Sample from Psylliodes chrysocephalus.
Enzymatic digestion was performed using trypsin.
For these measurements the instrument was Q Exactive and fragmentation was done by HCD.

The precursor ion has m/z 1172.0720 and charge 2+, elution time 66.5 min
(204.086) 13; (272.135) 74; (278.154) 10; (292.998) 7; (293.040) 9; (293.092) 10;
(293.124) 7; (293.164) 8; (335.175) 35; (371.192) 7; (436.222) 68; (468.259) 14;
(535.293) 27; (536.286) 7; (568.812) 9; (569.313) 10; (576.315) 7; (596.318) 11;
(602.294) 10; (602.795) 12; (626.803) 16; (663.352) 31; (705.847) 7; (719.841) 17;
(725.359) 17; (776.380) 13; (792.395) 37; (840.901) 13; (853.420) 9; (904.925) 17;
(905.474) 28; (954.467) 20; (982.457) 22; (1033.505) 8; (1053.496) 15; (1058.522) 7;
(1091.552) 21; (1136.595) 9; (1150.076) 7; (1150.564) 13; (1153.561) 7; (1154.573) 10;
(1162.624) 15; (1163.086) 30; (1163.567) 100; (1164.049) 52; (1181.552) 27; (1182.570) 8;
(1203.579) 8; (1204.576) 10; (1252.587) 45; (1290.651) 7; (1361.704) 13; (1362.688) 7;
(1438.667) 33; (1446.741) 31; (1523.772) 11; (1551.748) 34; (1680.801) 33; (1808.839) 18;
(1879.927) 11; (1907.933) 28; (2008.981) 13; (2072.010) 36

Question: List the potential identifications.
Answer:
1. RDPVQEQEAQAWIEQVTGMK (prob. 99%)

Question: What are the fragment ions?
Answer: parent-17(2+) (1163.567); b2 (272.135); y4 (436.222); b11 (1252.587); y7 (792.395); y18 (2072.010); y3 (335.175); b13 (1551.748); b12 (1438.667); b14 (1680.801); y6 (663.352); parent-18(2+) (1163.086); b16 (1907.933); y8 (905.474); b10 (1181.552); y5 (535.293); b8 (982.457); y9 (1091.552); b16(2+) (954.467); b15 (1808.839); b6 (725.359); b15(2+) (904.925); b12(2+) (719.841); b11(2+) (626.803); b9 (1053.496); b4 (468.259); b13(2+) (776.380); b17 (2008.981); y12 (1361.704); b14(2+) (840.901); b5 (596.318); a16 (1879.927); y2 (278.154); a10+i (1154.573); b7 (853.420); b18(2+) (1033.505); a10 (1153.561); y11 (1290.651); internal-IEQ (371.192)

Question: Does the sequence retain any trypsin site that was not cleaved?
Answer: 1: after R1.